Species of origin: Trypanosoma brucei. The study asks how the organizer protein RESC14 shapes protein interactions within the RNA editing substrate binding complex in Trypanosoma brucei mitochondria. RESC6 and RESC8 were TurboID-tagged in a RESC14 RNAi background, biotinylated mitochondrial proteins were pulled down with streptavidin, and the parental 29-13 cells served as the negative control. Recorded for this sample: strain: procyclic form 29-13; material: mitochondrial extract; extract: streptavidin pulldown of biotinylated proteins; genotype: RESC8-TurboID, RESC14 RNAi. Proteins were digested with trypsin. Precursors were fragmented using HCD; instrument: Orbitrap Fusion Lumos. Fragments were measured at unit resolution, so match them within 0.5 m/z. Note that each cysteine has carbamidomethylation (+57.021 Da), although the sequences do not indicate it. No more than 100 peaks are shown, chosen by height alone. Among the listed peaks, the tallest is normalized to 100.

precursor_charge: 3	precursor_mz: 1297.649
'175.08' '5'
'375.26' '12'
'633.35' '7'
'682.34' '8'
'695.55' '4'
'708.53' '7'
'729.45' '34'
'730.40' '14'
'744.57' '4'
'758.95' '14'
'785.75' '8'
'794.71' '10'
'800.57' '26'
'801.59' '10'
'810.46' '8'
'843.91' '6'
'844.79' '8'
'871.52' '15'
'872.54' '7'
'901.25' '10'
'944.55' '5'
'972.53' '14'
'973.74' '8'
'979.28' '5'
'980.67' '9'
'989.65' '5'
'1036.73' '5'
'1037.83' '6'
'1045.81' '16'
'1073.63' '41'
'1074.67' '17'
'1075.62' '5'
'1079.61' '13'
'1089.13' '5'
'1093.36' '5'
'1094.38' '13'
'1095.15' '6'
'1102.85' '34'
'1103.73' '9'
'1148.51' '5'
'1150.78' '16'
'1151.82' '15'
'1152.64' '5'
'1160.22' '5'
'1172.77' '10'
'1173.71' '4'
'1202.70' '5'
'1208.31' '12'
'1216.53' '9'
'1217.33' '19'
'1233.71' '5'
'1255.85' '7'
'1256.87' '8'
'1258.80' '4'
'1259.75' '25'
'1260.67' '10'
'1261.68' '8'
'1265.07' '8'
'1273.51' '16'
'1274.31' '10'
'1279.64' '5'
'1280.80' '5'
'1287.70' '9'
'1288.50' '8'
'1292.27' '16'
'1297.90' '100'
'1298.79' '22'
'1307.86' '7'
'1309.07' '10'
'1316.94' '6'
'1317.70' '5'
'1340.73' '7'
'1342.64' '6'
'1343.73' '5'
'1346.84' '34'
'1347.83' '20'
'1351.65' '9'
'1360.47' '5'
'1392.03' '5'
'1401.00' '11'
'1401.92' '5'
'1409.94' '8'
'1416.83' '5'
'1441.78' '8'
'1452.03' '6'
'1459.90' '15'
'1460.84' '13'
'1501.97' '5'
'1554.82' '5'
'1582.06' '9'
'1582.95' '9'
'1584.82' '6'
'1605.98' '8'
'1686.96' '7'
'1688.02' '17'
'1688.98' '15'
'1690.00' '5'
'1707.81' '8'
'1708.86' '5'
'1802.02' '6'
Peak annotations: 175.08 [y1] | 375.26 [y3] | 682.34 [b6] | 708.53 [b14^2+] | 729.45 [y7] | 730.40 [y7 13C] | 758.95 [b15^2+] | 794.71 [b16^2+] | 800.57 [y8] | 801.59 [y8 13C] | 810.46 [b8] | 871.52 [y9] | 872.54 [y9 13C] | 901.25 [b18^2+] | 944.55 [b19^2+] | 972.53 [y10] | 979.28 [b20-H2O^2+] | 980.67 [b10] | 1036.73 [b21-H2O^2+] | 1045.81 [b21^2+] | 1073.63 [y11] | 1074.67 [y11 13C] | 1079.61 [b11] | 1102.85 [b22^2+] | 1150.78 [b12] | 1151.82 [b12 13C] | 1172.77 [y12] | 1173.71 [y12 13C] | 1216.53 [b24^2+ or y37-H2O^3+] | 1259.75 [y13] | 1260.67 [y13 13C] | 1273.51 [b25^2+] | 1287.70 [b13] | 1307.86 [b26-H2O^2+] | 1316.94 [b26^2+] | 1346.84 [y14] | 1347.83 [y14 13C] | 1360.47 [b27^2+] | 1401.00 [b28-H2O^2+] | 1409.94 [b28^2+] | 1459.90 [y15] | 1460.84 [y15 13C] | 1501.97 [b30-H2O^2+] | 1582.06 [b32^2+] | 1686.96 [b17] | 1688.02 [y17] | 1688.98 [y17 13C] | 1802.02 [y18]
Best match: IICGTHGAGIVAHQTAVNSSDNPMLSSVTTAAPAADLSR, probability 99%
PTMs: only the fixed ones; Theoretical neutral mass: 3889.9051 Da; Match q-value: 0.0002; Species: Trypanosoma brucei